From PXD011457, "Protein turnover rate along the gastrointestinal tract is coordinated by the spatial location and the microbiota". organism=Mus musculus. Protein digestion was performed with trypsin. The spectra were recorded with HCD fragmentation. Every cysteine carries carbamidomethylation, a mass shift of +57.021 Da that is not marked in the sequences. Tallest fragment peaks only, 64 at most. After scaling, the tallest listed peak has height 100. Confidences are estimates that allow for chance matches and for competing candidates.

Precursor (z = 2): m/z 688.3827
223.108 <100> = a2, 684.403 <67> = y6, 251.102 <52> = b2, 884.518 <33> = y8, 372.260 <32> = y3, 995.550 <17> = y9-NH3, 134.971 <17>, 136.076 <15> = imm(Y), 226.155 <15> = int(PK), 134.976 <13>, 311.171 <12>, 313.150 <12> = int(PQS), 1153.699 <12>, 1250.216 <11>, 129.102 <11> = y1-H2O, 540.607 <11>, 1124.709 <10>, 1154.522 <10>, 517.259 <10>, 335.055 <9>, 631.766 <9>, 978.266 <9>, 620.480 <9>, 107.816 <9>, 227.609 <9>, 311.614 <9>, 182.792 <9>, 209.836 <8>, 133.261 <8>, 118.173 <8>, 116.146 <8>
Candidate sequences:
1. SYIQSLPQSPKK (0.90)
Mods: none
Calculated monoisotopic mass: 1374.7507 Da
Species: Mus musculus